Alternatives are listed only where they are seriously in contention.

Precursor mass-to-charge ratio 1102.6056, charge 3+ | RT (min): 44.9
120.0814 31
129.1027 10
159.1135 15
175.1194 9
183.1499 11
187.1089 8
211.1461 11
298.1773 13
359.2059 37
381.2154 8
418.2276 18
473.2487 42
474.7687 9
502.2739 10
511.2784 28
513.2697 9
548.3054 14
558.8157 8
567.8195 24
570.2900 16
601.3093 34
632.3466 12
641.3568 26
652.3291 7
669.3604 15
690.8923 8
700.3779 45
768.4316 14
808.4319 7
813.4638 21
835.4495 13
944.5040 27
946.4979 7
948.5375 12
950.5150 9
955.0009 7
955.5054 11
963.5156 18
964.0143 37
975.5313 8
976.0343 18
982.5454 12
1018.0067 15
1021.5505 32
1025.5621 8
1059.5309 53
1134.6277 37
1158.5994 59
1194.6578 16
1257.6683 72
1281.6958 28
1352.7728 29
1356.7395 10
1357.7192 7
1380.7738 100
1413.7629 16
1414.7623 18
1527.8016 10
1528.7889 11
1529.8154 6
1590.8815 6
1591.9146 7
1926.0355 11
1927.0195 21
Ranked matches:
1. SVPDRPGVAAAIFVPLSTNGVVVDMIVQNPSR, 99%
Mods: none | Elemental formula: C146H241N41O44S | Bond coverage: 20 of 31 | Measured neutral mass: 3304.795 Da
What each peak is: {"y1": 175.1194, "y3": 359.2059, "y4": 473.2487, "y5": 601.3093, "y6": 700.3779, "y7": 813.4638, "y8": 944.5040, "y9": 1059.5309, "y10": 1158.5994, "y11": 1257.6683, "y12": 1356.7395, "y13": 1413.7629, "y14": 1527.8016, "y18": 1926.0355, "y18^2": 963.5156, "b2": 187.1089, "b8": 808.4319, "b10": 950.5150, "b11": 1021.5505, "b11^2": 511.2784, "b12": 1134.6277, "b12^2": 567.8195, "b13": 1281.6958, "b13^2": 641.3568, "b14": 1380.7738, "b14^2": 690.8923, "b20^2": 975.5313, "y18-NH3^2": 955.0009, "b11-H2O^2": 502.2739, "b12-H2O^2": 558.8157, "b13-H2O^2": 632.3466, "a2": 159.1135, "a14": 1352.7728, "int. PL-CO": 183.1499, "int. PL": 211.1461, "int. PLS": 298.1773, "int. PLSTN": 513.2697, "int. PLSTNG": 570.2900, "imm. F": 120.0814, "y18-NH3^2 isotope": 955.5054, "y18^2 isotope": 964.0143, "b20^2 isotope": 976.0343, "y13 isotope": 1414.7623}

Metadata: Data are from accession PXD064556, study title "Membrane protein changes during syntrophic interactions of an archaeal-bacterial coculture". The study covers Nitratidesulfovibrio vulgaris str. Hildenborough and Methanococcus maripaludis S2. Sample conditions: material: whole cells; medium: CCMA medium, anaerobic, 37 °C; time: stationary phase. The digestion used trypsin. Tandem mass spectra were obtained on Orbitrap Exploris 480 by means of HCD fragmentation.